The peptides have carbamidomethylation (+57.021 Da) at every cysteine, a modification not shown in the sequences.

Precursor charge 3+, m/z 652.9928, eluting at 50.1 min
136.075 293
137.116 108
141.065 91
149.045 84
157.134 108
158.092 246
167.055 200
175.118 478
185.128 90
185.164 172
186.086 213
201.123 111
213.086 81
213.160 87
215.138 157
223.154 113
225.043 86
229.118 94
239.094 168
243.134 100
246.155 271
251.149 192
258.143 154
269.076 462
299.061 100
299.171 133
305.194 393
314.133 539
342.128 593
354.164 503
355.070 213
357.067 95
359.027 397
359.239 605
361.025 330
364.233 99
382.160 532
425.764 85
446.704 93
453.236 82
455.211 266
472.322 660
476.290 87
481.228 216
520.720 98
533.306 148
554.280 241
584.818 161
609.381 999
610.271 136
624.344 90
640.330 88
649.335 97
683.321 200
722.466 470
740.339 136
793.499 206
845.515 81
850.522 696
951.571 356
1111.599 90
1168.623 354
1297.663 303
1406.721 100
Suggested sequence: (ac)-M(ox)EEIVEGCTGALHILAR [fairly high]
Chemical formula: C82H137N23O28S2 | Theoretical neutral mass: 1955.9445 Da | Explained intensity: 52% | Backbone bonds with an ion: 12 of 16 | Neutral mass: 1955.957 Da | Stretches of unproven order: M1-V5
What each peak is: 175.118 y1, 246.155 y2, 359.239 y3, 472.322 y4, 609.381 y5, 305.194 y5^2+, 722.466 y6, 793.499 y7, 850.522 y8, 425.764 y8^2+, 951.571 y9, 476.290 y9^2+, 1111.599 y10, 1168.623 y11, 584.818 y11^2+, 1297.663 y12, 649.335 y12^2+, 158.092 y1-17, 640.330 y12-18^2+, 157.134 AL-28 internal, 185.128 AL internal, 185.164 IV-28 internal, 201.123 VE-28 internal, 213.160 IV internal, 215.138 EI-28 internal, 223.154 LH-28 internal, 229.118 VE internal, 243.134 EI internal, 251.149 LH internal, 364.233 LHI internal

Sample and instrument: Biological source: Homo sapiens. Digitonin lysis or membrane solubilisation, anti-NOX4 co-immunoprecipitation on magnetic protein G beads, light/heavy samples combined, SDS-PAGE cut into 8 slices, in-gel trypsin digest; nanoLC C18, Q Exactive Plus, positive mode DDA Top10 HCD. Conditions of this sample: strain: HEK293; material: NOX4 co-immunoprecipitate from cell lysate; treatment: bait: anti-NOX4 antibody; mixed: NOX4 overexpressing versus control HEK293 cells; fraction: gel slice 06. Proteolytic enzyme: trypsin. The fragmentation method was HCD.